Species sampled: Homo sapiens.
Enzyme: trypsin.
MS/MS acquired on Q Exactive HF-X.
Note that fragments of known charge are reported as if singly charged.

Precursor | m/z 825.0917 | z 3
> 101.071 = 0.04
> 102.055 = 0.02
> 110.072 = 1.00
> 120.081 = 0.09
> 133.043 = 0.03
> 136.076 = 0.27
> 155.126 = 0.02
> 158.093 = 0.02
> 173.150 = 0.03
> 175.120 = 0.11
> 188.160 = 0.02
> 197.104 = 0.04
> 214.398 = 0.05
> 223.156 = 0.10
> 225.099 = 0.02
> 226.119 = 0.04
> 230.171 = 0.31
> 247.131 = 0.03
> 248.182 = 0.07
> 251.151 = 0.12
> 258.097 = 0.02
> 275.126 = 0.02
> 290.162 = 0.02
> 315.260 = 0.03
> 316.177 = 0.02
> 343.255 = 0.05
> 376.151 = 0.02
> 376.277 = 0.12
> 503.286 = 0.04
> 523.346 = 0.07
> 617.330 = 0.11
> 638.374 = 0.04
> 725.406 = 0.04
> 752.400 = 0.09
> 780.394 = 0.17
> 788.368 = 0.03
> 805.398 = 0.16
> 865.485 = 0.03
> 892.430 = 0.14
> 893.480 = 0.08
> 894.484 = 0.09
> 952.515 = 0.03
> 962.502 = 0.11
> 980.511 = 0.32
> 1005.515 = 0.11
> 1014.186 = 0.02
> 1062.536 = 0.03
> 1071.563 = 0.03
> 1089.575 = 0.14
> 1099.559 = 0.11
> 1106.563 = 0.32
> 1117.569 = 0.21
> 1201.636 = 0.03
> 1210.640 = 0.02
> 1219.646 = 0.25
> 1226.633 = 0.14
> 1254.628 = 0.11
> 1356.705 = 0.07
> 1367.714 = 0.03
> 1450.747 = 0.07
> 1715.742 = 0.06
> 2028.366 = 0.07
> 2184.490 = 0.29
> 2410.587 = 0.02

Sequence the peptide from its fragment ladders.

From precursor m/z 825.0917 and charge 3+, the neutral mass comes to 2472.253 Da.

The y series goes from the C-terminus, and its starting value is water plus a proton (19.018):
y1 175.120: +156.102 = R
y(n) 805.398: +630.278 = an unread stretch
y(n) 892.430: +87.032 = S
y(n) 1005.515: +113.085 = L/I
y(n) 1106.563: +101.048 = T
y(n) 1219.646: +113.083 = L/I
y(n) 1356.705: +137.059 = H
Intact peptide (MH+) less the final y ion: 1116.56 = an unread stretch

b ladder, read from the N-terminal end, beginning with a proton (1.007):
b1 343.255: +342.248 = L/I with the terminal +229.16
b2 503.286: +160.031 = C(+57.02)
b3 617.330: +114.044 = N
b4 780.394: +163.064 = Y
b5 893.480: +113.086 = L/I
b6 980.511: +87.031 = S
b7 1117.569: +137.058 = H
b8 1254.628: +137.059 = H
b9 1367.714: +113.086 = L/I

These steps get as far as [TMT6plex]-LC[Carbamidomethyl]NYLSHHLTLS(630.278 Da)R, leaving the gaps open. L stands for leucine or isoleucine, which have the same mass.

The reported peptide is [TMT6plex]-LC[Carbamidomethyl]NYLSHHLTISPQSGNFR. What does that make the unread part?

630.278 = PQSGNF (calculated 630.276)
The peptide's calculated mass is 2472.254 Da.

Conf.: secure
Fragment annotation: 110.072 = immonium H | 1106.563 = y10 | 980.511 = b6 | 230.171 = cleaved tag | 136.076 = immonium Y | 1219.646 = y11 | 1117.569 = b7 | 780.394 = b4 | 805.398 = y7 | 1089.575 = a7 | 892.430 = y8 | 1226.633 = a8 | 251.151 = int. HL | 175.120 = y1 | 1005.515 = y9 | 962.502 = b6-18 | 1099.559 = b7-18 | 617.330 = b3 | 1254.628 = b8 | 223.156 = int. HL-28 | 752.400 = a4 | 120.081 = immonium F | 893.480 = b5 | 1356.705 = y12 | 1450.747 = b10-18 | 343.255 = b1 | 101.071 = immonium Q | 503.286 = b2 | 226.119 = int. PQ | 197.104 = int. SH-28 | 952.515 = a6 | 315.260 = a1 | 1201.636 = y11-18 | 788.368 = y7-17 | 247.131 = y4^2 | 1367.714 = b9 | 865.485 = a5 | 133.043 = immonium C(cam) | 158.093 = y1-17 | 275.126 = int. HH | 225.099 = int. SH